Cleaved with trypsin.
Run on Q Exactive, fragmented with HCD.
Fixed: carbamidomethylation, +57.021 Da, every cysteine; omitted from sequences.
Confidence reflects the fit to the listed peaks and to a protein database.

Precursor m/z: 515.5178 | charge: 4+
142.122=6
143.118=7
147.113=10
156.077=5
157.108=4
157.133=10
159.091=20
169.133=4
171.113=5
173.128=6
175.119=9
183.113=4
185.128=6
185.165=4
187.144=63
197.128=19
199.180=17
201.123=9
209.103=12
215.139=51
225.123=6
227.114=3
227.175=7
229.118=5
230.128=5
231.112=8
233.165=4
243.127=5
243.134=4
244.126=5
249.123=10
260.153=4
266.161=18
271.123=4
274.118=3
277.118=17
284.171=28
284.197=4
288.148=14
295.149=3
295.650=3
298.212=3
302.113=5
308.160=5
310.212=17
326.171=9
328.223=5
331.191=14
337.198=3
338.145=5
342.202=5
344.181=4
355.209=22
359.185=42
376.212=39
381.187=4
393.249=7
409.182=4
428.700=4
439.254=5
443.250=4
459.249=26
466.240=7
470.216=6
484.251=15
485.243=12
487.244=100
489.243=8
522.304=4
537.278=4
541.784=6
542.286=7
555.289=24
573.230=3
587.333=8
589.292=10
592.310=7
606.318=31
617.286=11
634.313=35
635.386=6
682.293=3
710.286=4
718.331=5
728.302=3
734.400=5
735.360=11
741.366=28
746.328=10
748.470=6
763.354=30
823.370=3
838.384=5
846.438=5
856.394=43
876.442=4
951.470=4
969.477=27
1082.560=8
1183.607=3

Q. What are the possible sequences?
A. RMAQFELTLLDWAEAHK, 99%

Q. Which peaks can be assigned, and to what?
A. 147.113 [y1], 159.091 [W immonium], 187.144 [internal LT-CO], 197.128 [internal LT-H2O], 199.180 [internal LL-CO], 201.123 [internal LD-CO], 209.103 [internal AH], 215.139 [internal LT], 225.123 [internal EL-H2O], 227.175 [internal LL], 229.118 [internal LD], 243.134 [internal EL], 244.126 [b4²⁺], 249.123 [internal FE-CO], 260.153 [a2], 266.161 [y2-H2O], 271.123 [b2-NH3], 274.118 [internal DW-CO], 277.118 [internal FE], 284.171 [y2], 288.148 [b2], 302.113 [internal DW], 310.212 [internal LTL-H2O], 326.171 [internal ELT-H2O], 328.223 [internal LTL], 331.191 [a3], 337.198 [y3-H2O], 338.145 [internal EAH], 342.202 [internal LLD], 344.181 [internal ELT], 355.209 [y3], 359.185 [b3], 409.182 [internal AEAH], 428.700 [y7²⁺], 443.250 [internal TLLD], 459.249 [a4], 466.240 [y4-H2O], 470.216 [b4-NH3], 484.251 [y4], 485.243 [y8²⁺], 487.244 [b4], 489.243 [b8²⁺], 537.278 [y5-H2O], 541.784 [y9²⁺], 542.286 [y9²⁺ M+1], 555.289 [y5], 592.310 [y10²⁺], 606.318 [a5], 617.286 [b5-NH3], 634.313 [b5], 735.360 [a6], 741.366 [y6], 746.328 [b6-NH3], 763.354 [b6], 838.384 [y7-H2O], 856.394 [y7], 876.442 [b7], 951.470 [y8-H2O], 969.477 [y8], 1082.560 [y9], 1183.607 [y10]

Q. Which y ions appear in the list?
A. y1, y2, y3, y4, y5, y6, y7, y8, y9 and y10.